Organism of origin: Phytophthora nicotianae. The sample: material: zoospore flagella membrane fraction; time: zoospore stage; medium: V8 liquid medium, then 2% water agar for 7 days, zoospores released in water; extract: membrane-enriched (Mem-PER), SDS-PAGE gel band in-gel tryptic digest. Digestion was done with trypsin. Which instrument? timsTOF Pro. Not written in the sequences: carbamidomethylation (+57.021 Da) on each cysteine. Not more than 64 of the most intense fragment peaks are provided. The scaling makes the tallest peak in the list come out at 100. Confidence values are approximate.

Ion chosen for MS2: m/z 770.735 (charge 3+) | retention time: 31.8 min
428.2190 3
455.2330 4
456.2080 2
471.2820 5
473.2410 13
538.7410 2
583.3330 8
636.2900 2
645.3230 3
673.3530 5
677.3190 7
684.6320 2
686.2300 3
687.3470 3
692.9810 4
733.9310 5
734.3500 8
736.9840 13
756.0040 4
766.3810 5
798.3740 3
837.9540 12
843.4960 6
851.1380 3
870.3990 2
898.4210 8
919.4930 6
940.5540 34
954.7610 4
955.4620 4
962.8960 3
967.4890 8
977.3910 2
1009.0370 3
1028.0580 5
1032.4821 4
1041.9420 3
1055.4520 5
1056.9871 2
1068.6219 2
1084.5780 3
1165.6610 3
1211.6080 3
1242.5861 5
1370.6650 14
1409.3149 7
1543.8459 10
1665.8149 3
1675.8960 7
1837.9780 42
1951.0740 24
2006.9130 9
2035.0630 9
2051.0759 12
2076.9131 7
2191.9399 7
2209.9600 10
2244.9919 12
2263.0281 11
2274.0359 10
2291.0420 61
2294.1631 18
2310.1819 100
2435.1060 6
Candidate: SGNTIYMAGHLPQPAGGDLILGK
Match confidence: 90%
Molecular formula: C102H164N28O31S
Monoisotopic mass: 2309.1838 Da
Intensity explained: 35%
Neutral mass: 2309.183 Da
Order not shown by the fragments: S1-T4, A8-L11, A15-G16, G17-K23
Identified fragments:
428.2190 3 none
455.2330 4 b5-H2O
456.2080 2 b5-NH3
471.2820 5 none
473.2410 13 b5
538.7410 2 none
583.3330 8 y12^2
636.2900 2 b6
645.3230 3 none
673.3530 5 none
677.3190 7 b13-NH3^2
684.6320 2 none
686.2300 3 none
687.3470 3 none
692.9810 4 none
733.9310 5 none
734.3500 8 b14^2
736.9840 13 none
756.0040 4 none
766.3810 5 none
798.3740 3 b16^2
837.9540 12 y17^2
843.4960 6 y9
851.1380 3 none
870.3990 2 none
898.4210 8 none
919.4930 6 y18^2
940.5540 34 y10
954.7610 4 none
955.4620 4 none
962.8960 3 none
967.4890 8 none
977.3910 2 none
1009.0370 3 none
1028.0580 5 none
1032.4821 4 none
1041.9420 3 none
1055.4520 5 none
1056.9871 2 none
1068.6219 2 y11
1084.5780 3 none
1165.6610 3 y12
1211.6080 3 none
1242.5861 5 b12
1370.6650 14 b13
1409.3149 7 none
1543.8459 10 y16
1665.8149 3 none
1675.8960 7 none
1837.9780 42 y18
1951.0740 24 y19
2006.9130 9 none
2035.0630 9 y20-NH3
2051.0759 12 none
2076.9131 7 none
2191.9399 7 none
2209.9600 10 none
2244.9919 12 none
2263.0281 11 none
2274.0359 10 none
2291.0420 61 none
2294.1631 18 none
2310.1819 100 none
2435.1060 6 none